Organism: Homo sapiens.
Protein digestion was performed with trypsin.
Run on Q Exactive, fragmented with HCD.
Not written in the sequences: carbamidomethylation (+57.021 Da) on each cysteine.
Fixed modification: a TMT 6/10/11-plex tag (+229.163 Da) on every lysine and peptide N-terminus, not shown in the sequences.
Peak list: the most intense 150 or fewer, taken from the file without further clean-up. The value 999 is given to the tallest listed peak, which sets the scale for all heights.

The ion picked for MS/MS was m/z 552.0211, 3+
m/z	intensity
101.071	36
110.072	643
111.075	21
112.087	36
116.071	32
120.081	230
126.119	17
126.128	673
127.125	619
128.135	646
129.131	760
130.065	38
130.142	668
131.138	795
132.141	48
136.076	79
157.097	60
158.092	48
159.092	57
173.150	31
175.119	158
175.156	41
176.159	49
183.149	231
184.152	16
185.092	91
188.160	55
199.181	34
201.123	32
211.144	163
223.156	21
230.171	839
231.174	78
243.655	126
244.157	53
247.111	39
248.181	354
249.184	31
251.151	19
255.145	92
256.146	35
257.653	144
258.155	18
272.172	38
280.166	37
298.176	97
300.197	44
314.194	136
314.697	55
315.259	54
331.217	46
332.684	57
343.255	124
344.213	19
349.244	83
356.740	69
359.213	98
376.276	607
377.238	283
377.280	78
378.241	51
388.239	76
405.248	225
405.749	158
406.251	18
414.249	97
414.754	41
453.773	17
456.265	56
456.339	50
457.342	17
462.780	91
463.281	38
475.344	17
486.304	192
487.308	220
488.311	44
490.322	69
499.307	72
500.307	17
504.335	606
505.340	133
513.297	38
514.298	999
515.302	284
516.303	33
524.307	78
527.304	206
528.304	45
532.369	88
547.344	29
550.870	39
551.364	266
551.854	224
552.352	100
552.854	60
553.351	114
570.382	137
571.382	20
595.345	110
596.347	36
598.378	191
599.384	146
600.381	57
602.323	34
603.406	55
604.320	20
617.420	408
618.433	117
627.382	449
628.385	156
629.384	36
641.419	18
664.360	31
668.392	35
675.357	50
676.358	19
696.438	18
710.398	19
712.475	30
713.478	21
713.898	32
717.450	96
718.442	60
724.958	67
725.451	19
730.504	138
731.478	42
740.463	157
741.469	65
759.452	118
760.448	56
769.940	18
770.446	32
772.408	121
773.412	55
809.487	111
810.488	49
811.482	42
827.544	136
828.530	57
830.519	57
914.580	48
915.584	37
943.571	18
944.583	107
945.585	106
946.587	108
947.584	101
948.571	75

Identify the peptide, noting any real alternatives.
FHLISPLIQK
Reliability: 0.99
Runners-up: none close

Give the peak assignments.
* 376.276 = y(1)
* 504.335 = y(2)
* 617.420 = y(3)
* 730.504 = y(4)
* 914.580 = y(6)
* 377.238 = b(1)
* 514.298 = b(2)
* 257.653 = b(2)++
* 627.382 = b(3)
* 314.194 = b(3)++
* 740.463 = b(4)
* 414.249 = b(5)++
* 462.780 = b(6)++
* 487.308 = y(2)-NH3
* 809.487 = b(5)-H2O
* 405.248 = b(5)-H2O++
* 453.773 = b(6)-H2O++
* 349.244 = a(1)
* 486.304 = a(2)
* 712.475 = a(4)
* 157.097 = int SP-CO
* 183.149 = int PL-CO
* 185.092 = int SP
* 201.123 = int IS
* 211.144 = int PL
* 223.156 = int HL-CO
* 251.151 = int HL
* 280.166 = int ISP-H2O
* 298.176 = int ISP
* 101.071 = imm. Q
* 110.072 = imm. H
* 120.081 = imm. F
* 230.171 = cleaved tag
* 126.119 = tag reporter
* 126.128 = tag reporter
* 127.125 = tag reporter
* 128.135 = tag reporter
* 129.131 = tag reporter
* 130.142 = tag reporter
* 131.138 = tag reporter
* 111.075 = imm. H M+1
* 132.141 = tag reporter M+1
* 184.152 = int PL-CO M+1
* 231.174 = cleaved tag M+1
* 258.155 = b(2)++ M+1
* 314.697 = b(3)++ M+1
* 377.280 = y(1) M+1
* 378.241 = b(1) M+1
* 405.749 = b(5)-H2O++ M+1
* 406.251 = b(5)-H2O++ M+2
* 414.754 = b(5)++ M+1
* 463.281 = b(6)++ M+1
* 488.311 = y(2)-NH3 M+1
* 505.340 = y(2) M+1
* 515.302 = b(2) M+1
* 516.303 = b(2) M+2
* 628.385 = b(3) M+1
* 629.384 = b(3) M+2
* 713.478 = a(4) M+1
* 741.469 = b(4) M+1
* 810.488 = b(5)-H2O M+1
* 915.584 = y(6) M+1

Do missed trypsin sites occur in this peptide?
Missed cleavages: none.

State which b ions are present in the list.
b1, b2, b3, b4, b5 and b6.